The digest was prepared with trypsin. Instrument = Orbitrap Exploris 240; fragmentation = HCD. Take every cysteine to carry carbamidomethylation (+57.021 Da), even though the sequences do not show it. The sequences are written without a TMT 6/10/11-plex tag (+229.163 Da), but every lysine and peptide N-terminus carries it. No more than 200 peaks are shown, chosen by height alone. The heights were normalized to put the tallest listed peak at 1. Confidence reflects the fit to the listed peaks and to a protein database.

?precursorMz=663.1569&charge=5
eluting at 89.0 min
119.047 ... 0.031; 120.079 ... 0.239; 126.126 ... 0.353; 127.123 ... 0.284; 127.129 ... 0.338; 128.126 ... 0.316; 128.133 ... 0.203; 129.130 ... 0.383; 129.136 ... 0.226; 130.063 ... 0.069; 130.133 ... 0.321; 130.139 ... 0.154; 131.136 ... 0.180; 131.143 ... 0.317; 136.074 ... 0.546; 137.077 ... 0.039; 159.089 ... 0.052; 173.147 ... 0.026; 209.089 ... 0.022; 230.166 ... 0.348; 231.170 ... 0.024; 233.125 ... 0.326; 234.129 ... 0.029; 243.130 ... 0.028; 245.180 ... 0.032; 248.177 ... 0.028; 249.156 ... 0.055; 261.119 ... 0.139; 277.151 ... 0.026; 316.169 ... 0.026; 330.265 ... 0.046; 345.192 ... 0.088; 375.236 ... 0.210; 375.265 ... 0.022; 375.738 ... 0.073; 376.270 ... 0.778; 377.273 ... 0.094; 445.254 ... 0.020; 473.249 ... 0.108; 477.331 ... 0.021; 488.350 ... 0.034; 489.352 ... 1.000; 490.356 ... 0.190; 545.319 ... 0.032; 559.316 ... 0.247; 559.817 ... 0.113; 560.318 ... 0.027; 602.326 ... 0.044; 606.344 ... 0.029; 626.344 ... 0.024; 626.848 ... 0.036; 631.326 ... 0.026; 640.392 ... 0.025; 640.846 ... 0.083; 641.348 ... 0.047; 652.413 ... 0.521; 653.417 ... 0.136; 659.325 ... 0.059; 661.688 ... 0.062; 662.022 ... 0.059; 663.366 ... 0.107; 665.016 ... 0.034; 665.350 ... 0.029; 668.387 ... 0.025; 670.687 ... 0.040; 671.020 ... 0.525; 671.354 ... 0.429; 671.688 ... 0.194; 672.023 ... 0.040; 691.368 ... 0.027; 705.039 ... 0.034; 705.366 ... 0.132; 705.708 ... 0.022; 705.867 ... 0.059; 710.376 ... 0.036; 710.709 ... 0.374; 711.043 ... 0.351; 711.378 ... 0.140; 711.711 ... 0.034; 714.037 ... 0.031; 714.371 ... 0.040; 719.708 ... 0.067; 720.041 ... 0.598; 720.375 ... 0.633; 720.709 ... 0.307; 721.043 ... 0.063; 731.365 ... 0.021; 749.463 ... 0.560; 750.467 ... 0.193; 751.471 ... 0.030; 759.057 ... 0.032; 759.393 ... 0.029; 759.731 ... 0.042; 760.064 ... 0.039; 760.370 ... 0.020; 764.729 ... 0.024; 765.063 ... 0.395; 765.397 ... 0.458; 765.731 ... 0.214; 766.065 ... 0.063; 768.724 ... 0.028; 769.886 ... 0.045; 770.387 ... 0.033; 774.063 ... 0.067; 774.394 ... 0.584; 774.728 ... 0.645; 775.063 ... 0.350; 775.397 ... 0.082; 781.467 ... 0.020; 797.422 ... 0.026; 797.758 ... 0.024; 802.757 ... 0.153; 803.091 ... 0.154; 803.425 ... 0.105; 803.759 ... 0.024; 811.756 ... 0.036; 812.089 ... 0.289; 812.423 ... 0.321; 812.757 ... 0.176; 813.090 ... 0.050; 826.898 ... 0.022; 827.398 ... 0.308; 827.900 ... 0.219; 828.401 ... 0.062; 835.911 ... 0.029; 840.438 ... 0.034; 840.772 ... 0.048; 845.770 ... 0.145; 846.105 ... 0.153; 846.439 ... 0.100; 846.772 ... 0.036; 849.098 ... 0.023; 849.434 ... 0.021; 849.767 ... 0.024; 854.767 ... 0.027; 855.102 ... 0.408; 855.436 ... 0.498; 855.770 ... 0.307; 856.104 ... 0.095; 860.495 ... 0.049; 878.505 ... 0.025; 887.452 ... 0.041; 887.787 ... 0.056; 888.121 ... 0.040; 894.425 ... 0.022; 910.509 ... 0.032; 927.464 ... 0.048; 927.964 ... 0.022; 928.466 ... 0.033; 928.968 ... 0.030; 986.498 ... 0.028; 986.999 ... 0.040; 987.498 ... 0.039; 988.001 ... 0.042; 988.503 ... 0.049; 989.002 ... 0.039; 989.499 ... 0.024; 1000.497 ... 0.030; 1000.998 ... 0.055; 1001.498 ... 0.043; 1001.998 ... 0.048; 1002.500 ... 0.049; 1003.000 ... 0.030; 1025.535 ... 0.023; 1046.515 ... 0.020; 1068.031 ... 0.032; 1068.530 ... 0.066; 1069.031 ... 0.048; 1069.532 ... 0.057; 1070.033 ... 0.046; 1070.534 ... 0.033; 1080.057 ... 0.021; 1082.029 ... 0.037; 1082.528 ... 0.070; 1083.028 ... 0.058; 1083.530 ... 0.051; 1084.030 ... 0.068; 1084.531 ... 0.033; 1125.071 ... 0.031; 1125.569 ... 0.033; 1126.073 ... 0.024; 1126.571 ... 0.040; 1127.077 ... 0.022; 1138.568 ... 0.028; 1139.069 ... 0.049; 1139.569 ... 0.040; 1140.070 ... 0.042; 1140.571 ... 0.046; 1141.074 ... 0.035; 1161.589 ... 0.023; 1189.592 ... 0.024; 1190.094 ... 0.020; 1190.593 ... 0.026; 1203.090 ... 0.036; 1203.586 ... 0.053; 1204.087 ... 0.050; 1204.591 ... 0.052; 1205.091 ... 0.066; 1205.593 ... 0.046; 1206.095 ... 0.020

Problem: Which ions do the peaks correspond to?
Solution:
m/z 376.27: y1
m/z 489.35: y2
m/z 245.18: y2 2+
m/z 652.41: y3
m/z 749.46: y4
m/z 375.24: y4 2+
m/z 878.51: y5
m/z 345.19: b1
m/z 473.25: b2
m/z 659.33: b3
m/z 760.37: b4
m/z 559.32: b5 2+
m/z 640.85: b6 2+
m/z 705.37: b7 2+
m/z 769.89: b8 2+
m/z 827.40: b9 2+
m/z 671.02: b10 3+
m/z 720.04: b11 3+
m/z 774.39: b12 3+
m/z 812.09: b13 3+
m/z 855.10: b14 3+
m/z 887.45: b15 3+
m/z 860.50: y5-H2O
m/z 445.25: a2
m/z 631.33: a3
m/z 233.13: internal PY-CO
m/z 243.13: internal LE
m/z 249.16: internal YL-CO
m/z 261.12: internal PY
m/z 277.15: internal YL
m/z 602.33: internal EDK
m/z 668.39: internal KFY
m/z 731.37: internal EEDK
m/z 781.47: internal KFYL
m/z 120.08: immonium F
m/z 136.07: immonium Y
m/z 159.09: immonium W
m/z 230.17: tag ion
m/z 126.13: tag reporter
m/z 127.12: tag reporter
m/z 127.13: tag reporter
m/z 128.13: tag reporter
m/z 128.13: tag reporter
m/z 129.13: tag reporter
m/z 129.14: tag reporter
m/z 130.13: tag reporter
m/z 130.14: tag reporter
m/z 131.14: tag reporter
m/z 131.14: tag reporter
m/z 137.08: immonium Y isotope
m/z 231.17: tag ion isotope
m/z 234.13: internal PY-CO isotope
m/z 375.74: y4 2+ isotope
m/z 377.27: y1 isotope
m/z 490.36: y2 isotope
m/z 559.82: b5 2+ isotope
m/z 560.32: b5 2+ 2nd isotope
m/z 641.35: b6 2+ isotope
m/z 653.42: y3 isotope
m/z 671.35: b10 3+ isotope
m/z 671.69: b10 3+ 2nd isotope
m/z 672.02: b10 3+ 3rd isotope
m/z 705.87: b7 2+ isotope
m/z 720.38: b11 3+ isotope
m/z 720.71: b11 3+ 2nd isotope
m/z 721.04: b11 3+ 3rd isotope
m/z 750.47: y4 isotope
m/z 751.47: y4 2nd isotope
m/z 770.39: b8 2+ isotope
m/z 774.73: b12 3+ isotope
m/z 775.06: b12 3+ 2nd isotope
m/z 775.40: b12 3+ 3rd isotope
m/z 812.42: b13 3+ isotope
m/z 812.76: b13 3+ 2nd isotope
m/z 813.09: b13 3+ 3rd isotope
m/z 827.90: b9 2+ isotope
m/z 828.40: b9 2+ 2nd isotope
m/z 855.44: b14 3+ isotope
m/z 855.77: b14 3+ 2nd isotope
m/z 856.10: b14 3+ 3rd isotope
m/z 887.79: b15 3+ isotope
m/z 888.12: b15 3+ 2nd isotope

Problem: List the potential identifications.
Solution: DQWTKYEEDKFYLEPYLK
Reliability: secure